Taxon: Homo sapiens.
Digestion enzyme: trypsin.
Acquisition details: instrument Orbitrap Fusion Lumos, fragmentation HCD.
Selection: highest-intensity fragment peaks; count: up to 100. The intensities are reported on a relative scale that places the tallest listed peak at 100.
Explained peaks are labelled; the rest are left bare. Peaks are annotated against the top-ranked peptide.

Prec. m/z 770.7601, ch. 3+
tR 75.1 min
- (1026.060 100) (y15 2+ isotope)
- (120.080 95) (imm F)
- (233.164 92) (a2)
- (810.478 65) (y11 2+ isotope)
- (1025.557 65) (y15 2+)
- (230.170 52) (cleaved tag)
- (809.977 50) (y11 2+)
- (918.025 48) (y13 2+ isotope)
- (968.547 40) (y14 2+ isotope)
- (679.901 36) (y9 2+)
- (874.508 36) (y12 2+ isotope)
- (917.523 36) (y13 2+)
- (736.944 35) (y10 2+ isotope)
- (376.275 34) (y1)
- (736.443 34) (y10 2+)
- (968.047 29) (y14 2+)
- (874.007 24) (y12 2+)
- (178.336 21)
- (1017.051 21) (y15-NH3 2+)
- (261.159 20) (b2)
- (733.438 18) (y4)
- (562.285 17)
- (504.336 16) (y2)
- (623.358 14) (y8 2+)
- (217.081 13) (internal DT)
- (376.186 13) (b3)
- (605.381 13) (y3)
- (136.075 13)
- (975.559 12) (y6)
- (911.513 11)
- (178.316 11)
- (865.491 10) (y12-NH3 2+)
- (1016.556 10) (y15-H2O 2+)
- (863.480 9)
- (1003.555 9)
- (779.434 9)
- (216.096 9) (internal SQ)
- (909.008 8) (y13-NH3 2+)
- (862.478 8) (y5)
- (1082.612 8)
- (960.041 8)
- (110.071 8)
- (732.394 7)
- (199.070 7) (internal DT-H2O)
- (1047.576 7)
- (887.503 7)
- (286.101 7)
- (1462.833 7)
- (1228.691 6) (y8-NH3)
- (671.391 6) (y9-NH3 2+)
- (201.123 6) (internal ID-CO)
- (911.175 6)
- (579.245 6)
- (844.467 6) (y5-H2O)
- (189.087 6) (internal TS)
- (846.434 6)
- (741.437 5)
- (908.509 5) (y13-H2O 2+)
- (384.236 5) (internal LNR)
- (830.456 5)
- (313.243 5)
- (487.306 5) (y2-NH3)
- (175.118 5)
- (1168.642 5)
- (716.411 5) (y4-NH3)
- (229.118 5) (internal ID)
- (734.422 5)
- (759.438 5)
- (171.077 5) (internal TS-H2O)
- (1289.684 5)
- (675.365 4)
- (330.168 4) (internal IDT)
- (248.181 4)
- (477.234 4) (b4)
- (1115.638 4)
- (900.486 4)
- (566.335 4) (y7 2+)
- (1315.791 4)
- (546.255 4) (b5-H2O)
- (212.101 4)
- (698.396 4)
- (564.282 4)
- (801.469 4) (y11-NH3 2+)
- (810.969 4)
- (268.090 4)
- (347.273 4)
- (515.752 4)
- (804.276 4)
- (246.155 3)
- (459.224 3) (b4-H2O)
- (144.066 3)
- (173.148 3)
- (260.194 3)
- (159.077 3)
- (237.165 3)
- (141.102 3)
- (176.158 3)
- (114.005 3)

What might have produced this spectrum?
FIDTSQFILNRLEQTQK[TMT6plex]
Confidence: 0.99